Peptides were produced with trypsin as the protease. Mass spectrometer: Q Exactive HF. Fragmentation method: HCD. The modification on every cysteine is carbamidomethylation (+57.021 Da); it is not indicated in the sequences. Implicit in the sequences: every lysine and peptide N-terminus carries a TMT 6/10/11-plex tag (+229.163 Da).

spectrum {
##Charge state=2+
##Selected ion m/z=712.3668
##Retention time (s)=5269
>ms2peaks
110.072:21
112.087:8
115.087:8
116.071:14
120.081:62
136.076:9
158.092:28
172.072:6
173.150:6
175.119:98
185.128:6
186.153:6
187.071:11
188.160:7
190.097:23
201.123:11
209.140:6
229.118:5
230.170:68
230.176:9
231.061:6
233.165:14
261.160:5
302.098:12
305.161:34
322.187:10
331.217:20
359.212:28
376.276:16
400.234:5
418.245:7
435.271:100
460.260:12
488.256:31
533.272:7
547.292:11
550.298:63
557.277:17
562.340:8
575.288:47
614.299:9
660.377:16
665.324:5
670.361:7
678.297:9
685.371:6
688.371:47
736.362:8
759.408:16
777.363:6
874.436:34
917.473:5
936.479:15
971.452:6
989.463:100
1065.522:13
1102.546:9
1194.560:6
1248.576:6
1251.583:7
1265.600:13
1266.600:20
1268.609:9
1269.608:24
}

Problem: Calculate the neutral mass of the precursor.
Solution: 1422.719 Da [(m/z − 1.00728) × 2].

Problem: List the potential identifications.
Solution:
* EESLADDLFR: high, 99%

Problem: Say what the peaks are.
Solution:
989.463 b_7
435.271 y_3
175.119 y_1
230.170 cleaved tag
550.298 y_4
120.081 immonium F
575.288 b_3
688.371 b_4
874.436 b_6
305.161 y_2-NH3
488.256 b_2
359.212 b_1
158.092 y_1-NH3
331.217 a_1
557.277 b_3-H2O
660.377 a_4
759.408 b_5
936.479 y_8
233.165 internal LF-CO
1065.522 y_9
460.260 a_2
302.098 internal ADD
547.292 a_3
201.123 internal SL
187.071 internal AD
322.187 y_2
1102.546 b_8
112.087 immonium R-NH3
736.362 y_6
418.245 y_3-NH3
670.361 b_4-H2O
231.061 internal DD
971.452 b_7-H2O
185.128 internal LA
665.324 y_5
229.118 internal DL
261.160 internal LF

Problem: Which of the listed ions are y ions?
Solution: y1, y2, y3, y4, y5, y6, y8 and y9.

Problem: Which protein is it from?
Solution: Nibrin (NBN, O60934), residues 736 to 745.